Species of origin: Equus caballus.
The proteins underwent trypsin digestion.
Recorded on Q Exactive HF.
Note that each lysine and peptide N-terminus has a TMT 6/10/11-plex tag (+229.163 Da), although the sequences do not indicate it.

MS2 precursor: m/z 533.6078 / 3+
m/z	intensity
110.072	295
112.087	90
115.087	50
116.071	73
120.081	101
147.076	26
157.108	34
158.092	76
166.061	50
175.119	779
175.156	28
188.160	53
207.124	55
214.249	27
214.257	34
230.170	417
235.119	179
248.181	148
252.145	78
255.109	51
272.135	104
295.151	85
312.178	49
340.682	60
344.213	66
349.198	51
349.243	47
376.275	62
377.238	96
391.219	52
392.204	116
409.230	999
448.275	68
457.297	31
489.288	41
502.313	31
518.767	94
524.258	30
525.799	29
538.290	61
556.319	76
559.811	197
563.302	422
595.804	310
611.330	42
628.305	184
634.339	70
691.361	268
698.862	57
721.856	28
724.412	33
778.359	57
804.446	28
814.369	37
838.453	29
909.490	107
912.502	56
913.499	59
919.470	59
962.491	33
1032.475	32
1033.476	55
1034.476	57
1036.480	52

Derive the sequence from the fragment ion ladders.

Precursor m/z 533.6078 at 3+ works out to 1597.802 Da neutral mass.

y series read C-terminus first; origin at water plus a proton (19.018):
y1 175.119: +156.101 = R
y2 312.178: +137.059 = H
y3 409.230: +97.052 = P
y4 524.258: +115.028 = D
Delta (MH+ - last y): 1074.55 = unidentified residues

b ladder, starting at 1.007 for a proton, read from the N-terminus:
b1 377.238: +376.231 = F with the terminal +229.16
b2 448.275: +71.037 = A
b3 563.302: +115.027 = D
b4 634.339: +71.037 = A
b5 691.361: +57.022 = G
b6 804.446: +113.085 = L/I
b7 919.470: +115.024 = D

Between the cleavages of b 919.470 and y 524.258, by the precursor mass: 156.09 = R

Result: FADAGLDRDPHR, 1597.816 Da (calculated). Telling L from I takes more than these masses.

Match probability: 99%
What each peak is: 110.072 = H immonium, 112.087 = R-NH3 immonium, 120.081 = F immonium, 157.108 = y1-H2O, 158.092 = y1-NH3, 175.119 = y1, 207.124 = internal PH-CO, 230.170 = whole tag, 235.119 = internal PH, 272.135 = internal DR, 295.151 = y2-NH3, 312.178 = y2, 340.682 = y5²⁺, 349.243 = a1, 377.238 = b1, 391.219 = y3-H2O, 392.204 = y3-NH3, 409.230 = y3, 448.275 = b2, 518.767 = y9²⁺, 524.258 = y4, 538.290 = b8²⁺, 563.302 = b3, 595.804 = b9²⁺, 634.339 = b4, 691.361 = b5, 778.359 = y6-NH3, 804.446 = b6, 919.470 = b7